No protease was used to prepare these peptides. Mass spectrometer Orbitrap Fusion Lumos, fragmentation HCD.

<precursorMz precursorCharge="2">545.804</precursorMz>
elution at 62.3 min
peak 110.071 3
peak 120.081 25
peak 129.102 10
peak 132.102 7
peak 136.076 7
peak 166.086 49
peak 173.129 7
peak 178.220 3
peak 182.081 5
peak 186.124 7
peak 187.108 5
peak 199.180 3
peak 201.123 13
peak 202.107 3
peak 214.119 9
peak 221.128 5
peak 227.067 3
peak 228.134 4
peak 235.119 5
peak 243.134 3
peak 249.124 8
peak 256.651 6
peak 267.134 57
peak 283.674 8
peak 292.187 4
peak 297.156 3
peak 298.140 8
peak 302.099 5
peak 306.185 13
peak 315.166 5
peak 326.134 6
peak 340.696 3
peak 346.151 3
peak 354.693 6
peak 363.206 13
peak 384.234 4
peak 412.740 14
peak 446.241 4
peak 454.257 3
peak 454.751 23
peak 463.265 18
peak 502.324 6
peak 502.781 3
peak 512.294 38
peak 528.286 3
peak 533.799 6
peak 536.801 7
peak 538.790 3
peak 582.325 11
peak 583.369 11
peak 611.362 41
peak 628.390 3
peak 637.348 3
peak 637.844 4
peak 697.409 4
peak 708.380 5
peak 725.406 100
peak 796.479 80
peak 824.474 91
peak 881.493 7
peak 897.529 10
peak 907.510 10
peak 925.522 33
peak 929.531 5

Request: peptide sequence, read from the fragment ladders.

Given a precursor m/z of 545.804 and a charge of 2+, the neutral mass equals 1089.593 Da.

b ladder from the N-terminus, baseline proton = 1.007:
b(n) 384.234: +383.227 = a gap (residues unknown)
b(n) 512.294: +128.060 = Q
b(n) 611.362: +99.068 = V
b(n) 725.406: +114.044 = N
b(n) 824.474: +99.068 = V
b(n) 925.522: +101.048 = T
Interval from the last b ion to the full peptide (MH+ less H2O): 147.07 = F

Result: {383.227}QVNVTF, incomplete where a mass is shown.

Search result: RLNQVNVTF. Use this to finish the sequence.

383.227 Da is RLN, whose residues add up to 383.228.
The peptide's calculated mass is 1089.593 Da.

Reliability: 99%
Matched peaks:
y1	166.086
y2	267.134
b3	384.234
b4	512.294
b4++	256.651
b5	611.362
b5++	306.185
b6	725.406
b6++	363.206
b7	824.474
b7++	412.740
b8	925.522
b8++	463.265
y2-H2O	249.124
b6-NH3	708.380
b6-NH3++	354.693
b8-H2O	907.510
b8-H2O++	454.257
b8-NH3++	454.751
a5	583.369
a6	697.409
a7	796.479
a8	897.529
prec-H2O++	536.801
int. VT-CO	173.129
int. VN-CO	186.124
int. VT	201.123
int. VN	214.119
int. LN	228.134
int. NVT-H2O	297.156
int. NVT	315.166
Imm-F	120.081